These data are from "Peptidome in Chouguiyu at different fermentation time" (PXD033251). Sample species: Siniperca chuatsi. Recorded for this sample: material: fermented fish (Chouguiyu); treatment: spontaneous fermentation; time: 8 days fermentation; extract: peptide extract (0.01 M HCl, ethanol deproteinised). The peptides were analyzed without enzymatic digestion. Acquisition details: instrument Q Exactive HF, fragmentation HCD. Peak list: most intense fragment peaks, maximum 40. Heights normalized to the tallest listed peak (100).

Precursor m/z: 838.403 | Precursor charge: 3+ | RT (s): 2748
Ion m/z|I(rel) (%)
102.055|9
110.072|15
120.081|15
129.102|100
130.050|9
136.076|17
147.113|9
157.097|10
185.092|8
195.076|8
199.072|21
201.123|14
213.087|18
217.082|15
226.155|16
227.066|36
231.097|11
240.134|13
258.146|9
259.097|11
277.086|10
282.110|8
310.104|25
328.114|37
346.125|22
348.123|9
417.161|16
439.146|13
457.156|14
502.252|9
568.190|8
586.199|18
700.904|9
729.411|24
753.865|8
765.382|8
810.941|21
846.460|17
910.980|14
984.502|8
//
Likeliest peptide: [+42.0106]-STDAEM[+15.9949]EAYGPAAVYLRKPEKE (high, 99%)
Chemical formula: C109H169N27O39S
Theoretical neutral mass: 2512.1792 Da
Intensity explained: 41%
Backbone bonds with an ion: 11 of 21
Stretches of unproven order: P11-K18, P19-E22
Interpreted peaks:
328.114: b3-H2O
729.411: y13^2
346.125: b3
810.941: y14^2
213.087: b2-H2O
136.076: imm Y
846.460: y15^2
417.161: b4
910.980: y16^2
240.134: internal-PAA
231.097: b2
700.904: y12^2
348.123: internal-AEM[+15.9949]
102.055: a1
502.252: y4
258.146: y2-H2O
130.050: b1
984.502: y17^2